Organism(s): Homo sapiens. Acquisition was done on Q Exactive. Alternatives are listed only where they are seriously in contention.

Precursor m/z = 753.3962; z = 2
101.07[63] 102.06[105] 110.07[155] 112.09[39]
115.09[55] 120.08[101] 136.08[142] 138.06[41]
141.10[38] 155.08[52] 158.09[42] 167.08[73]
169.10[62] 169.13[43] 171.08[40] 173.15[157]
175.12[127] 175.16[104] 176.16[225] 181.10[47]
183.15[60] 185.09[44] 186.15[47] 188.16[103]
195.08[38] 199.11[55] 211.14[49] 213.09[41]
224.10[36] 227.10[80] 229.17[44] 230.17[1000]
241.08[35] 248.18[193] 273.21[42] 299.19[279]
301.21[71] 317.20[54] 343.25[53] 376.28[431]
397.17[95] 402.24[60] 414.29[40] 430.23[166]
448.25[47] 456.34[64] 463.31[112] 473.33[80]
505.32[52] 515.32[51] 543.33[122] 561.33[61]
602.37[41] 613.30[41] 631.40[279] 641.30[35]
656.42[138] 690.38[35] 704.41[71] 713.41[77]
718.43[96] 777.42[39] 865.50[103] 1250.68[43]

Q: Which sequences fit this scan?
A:
1. [+229.1629]-S[+79.9663]MIFSPASK[+229.1629] - 99%

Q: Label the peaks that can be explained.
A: imm(F) = 120.08 | tag ion = 230.17 | y1 = 376.28 | b1 = 397.17 | b2-H3PO4 = 430.23 | y2 = 463.31 | a3 = 613.30 | y4 = 631.40 | b3 = 641.30 | b4-H3PO4 = 690.38 | precursor-H3PO4²⁺ = 704.41 | y5 = 718.43 | b5-H3PO4 = 777.42 | y6 = 865.50

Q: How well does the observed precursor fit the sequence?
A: That is an error of +0.8 ppm, since the calculated m/z is 753.3956.

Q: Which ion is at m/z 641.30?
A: m/z 641.30 is labelled b3, which refers to the first 3 residues (SMI), charge 1+.

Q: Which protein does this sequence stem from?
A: Stromal interaction molecule 2 (STIM2, Q9P246), residues 661 to 669.